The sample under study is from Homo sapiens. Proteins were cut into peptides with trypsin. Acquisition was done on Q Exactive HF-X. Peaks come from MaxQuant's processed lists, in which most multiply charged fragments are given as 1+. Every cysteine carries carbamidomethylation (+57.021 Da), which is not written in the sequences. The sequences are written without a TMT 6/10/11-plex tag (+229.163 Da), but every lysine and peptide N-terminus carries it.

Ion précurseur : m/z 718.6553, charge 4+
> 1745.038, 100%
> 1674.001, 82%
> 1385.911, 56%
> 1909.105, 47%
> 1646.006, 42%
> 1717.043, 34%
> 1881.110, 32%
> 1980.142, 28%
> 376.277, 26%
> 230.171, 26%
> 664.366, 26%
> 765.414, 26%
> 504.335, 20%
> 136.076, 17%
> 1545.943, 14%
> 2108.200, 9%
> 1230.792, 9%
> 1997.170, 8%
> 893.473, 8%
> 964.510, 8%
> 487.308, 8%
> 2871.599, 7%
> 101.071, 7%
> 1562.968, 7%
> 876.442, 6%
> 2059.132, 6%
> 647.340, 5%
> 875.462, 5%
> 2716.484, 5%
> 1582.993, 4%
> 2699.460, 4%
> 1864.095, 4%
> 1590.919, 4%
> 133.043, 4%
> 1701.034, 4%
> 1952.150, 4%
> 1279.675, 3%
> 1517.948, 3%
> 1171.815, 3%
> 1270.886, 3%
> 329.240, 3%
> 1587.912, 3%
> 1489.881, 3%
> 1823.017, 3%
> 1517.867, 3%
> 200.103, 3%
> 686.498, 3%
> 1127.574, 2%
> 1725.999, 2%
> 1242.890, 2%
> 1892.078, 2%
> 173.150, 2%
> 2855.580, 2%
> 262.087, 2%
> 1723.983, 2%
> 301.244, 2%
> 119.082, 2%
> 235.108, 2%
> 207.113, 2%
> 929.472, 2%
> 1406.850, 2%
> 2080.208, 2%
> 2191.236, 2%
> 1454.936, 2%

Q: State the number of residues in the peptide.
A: The peptide has 17 residues.

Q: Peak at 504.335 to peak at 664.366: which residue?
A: Subtraction gives 160.031, which matches the residue mass of cysteine (C) with carbamidomethylation (160.031).

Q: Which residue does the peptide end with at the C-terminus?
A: The residue is lysine (K).

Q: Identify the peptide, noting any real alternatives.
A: VKAGKVDCQAYAQTCQK
Confidence: 0.99

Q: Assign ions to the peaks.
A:
mz,ion
376.277,y(1)
504.335,y(2)
664.366,y(3)
765.414,y(4)
893.473,y(5)
964.510,y(6)
1127.574,y(7)
329.240,b(1)
686.498,b(2)
1171.815,b(5)
1270.886,b(6)
1385.911,b(7)
1545.943,b(8)
1674.001,b(9)
1745.038,b(10)
487.308,y(2)-NH3
647.340,y(3)-NH3
875.462,y(5)-H2O
876.442,y(5)-NH3
2191.236,b(14)-NH3
301.244,a(1)
1242.890,a(6)
1517.948,a(8)
1646.006,a(9)
1717.043,a(10)
2871.599,parent
200.103,int(QA)
207.113,int(AY-CO)
235.108,int(AY)
262.087,int(TC)
101.071,imm. Q
133.043,imm. C(cam)
136.076,imm. Y
230.171,whole tag

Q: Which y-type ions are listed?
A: y1, y2, y3, y4, y5, y6 and y7.

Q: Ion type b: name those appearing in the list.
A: b1, b2, b5, b6, b7, b8, b9 and b10.

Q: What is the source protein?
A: DnaJ homolog subfamily C member 10 (DNAJC10, Q8IXB1), residues 721 to 737.